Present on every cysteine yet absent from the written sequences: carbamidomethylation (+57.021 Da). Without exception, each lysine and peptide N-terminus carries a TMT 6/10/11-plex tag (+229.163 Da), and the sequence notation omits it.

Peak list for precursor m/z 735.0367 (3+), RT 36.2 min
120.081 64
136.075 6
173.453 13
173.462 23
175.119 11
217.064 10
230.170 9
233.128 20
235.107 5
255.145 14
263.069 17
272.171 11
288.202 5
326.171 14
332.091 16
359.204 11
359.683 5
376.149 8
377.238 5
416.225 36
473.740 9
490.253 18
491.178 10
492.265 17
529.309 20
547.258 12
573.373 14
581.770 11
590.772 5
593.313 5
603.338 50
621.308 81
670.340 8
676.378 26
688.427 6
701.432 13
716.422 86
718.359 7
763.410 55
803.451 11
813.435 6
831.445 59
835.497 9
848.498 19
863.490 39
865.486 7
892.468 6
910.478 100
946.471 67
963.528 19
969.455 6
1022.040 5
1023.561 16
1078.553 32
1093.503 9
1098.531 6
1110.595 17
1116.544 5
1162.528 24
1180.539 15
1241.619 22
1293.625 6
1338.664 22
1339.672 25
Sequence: FDEPLDM(+15.99)SLFSFIGSPR
Confidence: 99%
Alternatives: none found
Monoisotopic mass: 2202.0870 Da
Error: +0.6 ppm
Matched intensity: 57%
Bonds covered: 16 of 16
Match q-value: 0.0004
From protein: Hyaluronidase PH-20 (SPAM1, P38567)
Taxon: Homo sapiens
Order not fixed by the main ion series: none
Peak annotations: 910.478 y(8); 621.308 b(3); 946.471 b(6); 120.081 imm F; 831.445 b(5); 763.410 y(7); 416.225 y(4); 676.378 y(6); 1162.528 b(8)-H2O; 529.309 y(5); 492.265 b(2); 1110.595 y(10); 263.069 DM(+15.99) internal; 1023.561 y(9); 1180.539 b(8); 326.171 PLD internal; 255.145 y(2)-NH3; 175.119 y(1); 803.451 a(5); 272.171 y(2); 359.204 y(3); 1093.503 b(7); 230.170 intact tag; 718.359 b(4); 813.435 b(5)-H2O; 892.468 y(8)-H2O; 1293.625 b(9); 593.313 a(3); 235.107 FS internal; 377.238 b(1); 1116.544 b(8)-CH4SO

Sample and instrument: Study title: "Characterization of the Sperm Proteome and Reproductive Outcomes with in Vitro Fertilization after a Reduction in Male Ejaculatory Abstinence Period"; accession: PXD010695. Organism of origin: Homo sapiens. The study asks why semen from a short ejaculatory abstinence gives better sperm quality and IVF outcomes. Normal men gave a semen sample after 3–7 days of abstinence and a second one after 1–3 hours, and sperm proteomes and protein lysine modifications were compared between the two abstinence periods. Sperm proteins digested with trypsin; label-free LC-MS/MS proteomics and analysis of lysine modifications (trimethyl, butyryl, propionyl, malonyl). Sample conditions: material: sperm from semen; clinical group: normal. Protein digestion was performed with trypsin. Acquired on Orbitrap Fusion with HCD.